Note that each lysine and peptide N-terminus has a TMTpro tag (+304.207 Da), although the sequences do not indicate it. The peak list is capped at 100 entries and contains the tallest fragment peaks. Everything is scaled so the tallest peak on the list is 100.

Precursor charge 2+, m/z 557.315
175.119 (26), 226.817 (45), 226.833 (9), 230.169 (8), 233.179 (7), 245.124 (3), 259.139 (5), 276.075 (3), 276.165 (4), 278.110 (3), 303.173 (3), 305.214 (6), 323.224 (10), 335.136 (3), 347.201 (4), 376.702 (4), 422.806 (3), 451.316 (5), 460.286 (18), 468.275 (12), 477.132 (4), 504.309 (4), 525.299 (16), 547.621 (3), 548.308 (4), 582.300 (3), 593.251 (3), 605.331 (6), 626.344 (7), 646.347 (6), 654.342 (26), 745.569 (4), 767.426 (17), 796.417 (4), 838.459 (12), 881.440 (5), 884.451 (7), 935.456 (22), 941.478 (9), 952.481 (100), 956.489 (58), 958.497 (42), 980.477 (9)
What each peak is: 654.34 -> b3, 175.12 -> y1, 460.29 -> y4, 767.43 -> b4, 525.30 -> b2, 468.28 -> b1, 838.46 -> b5, 626.34 -> a3, 305.21 -> tag ion, 646.35 -> y6, 259.14 -> y2-NH3, 276.17 -> y2, 548.31 -> p-H2O 2+, 347.20 -> y3
Putative IDs:
* YGEIATR: 99%
Elemental formula: C43[13C]7H81N11[15N]2O15
Monoisotopic mass: 1112.6151 Da
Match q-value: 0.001
Neutral mass: 1112.615 Da
Order taken from the database: none

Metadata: For digestion, trypsin was used. Mass spectrometer used: Orbitrap Fusion Lumos.